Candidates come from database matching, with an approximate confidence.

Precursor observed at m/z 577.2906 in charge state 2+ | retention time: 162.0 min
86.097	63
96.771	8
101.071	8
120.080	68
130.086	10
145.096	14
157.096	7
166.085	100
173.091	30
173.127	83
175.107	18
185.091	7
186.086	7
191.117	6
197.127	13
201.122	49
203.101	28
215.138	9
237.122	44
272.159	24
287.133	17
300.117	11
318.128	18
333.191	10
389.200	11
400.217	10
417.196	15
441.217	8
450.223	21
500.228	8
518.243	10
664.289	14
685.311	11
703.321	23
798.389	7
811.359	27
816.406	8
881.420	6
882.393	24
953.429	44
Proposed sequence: TTDVTGQITAF - 99%
PTMs: none
Precursor mass error: +0.3 ppm
Share of listed intensity explained: 77%
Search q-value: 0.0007
Precursor neutral mass: 1152.567 Da
Assigned peaks: {"166.09": "y1", "237.12": "y2", "203.10": "b2", "318.13": "b3", "417.20": "b4", "518.24": "b5", "703.32": "b7", "816.41": "b8", "185.09": "b2-H2O", "300.12": "b3-H2O", "500.23": "b5-H2O", "685.31": "b7-H2O", "798.39": "b8-H2O", "175.11": "a2", "389.20": "a4", "145.10": "internal TA-CO", "173.09": "internal TA", "173.13": "internal VT-CO", "186.09": "internal GQ", "197.13": "internal IT-H2O", "201.12": "internal VT", "215.14": "internal IT", "287.13": "internal TGQ", "400.22": "internal TGQI", "86.10": "Imm-L/I", "101.07": "Imm-Q", "120.08": "Imm-F"}

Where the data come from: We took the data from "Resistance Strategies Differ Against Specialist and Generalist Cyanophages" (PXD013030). The sample: organism: Synechococcus; treatment: cyanophage infection. Digestion: trypsin. The fragmentation method was HCD, and the measurements were made on Q Exactive.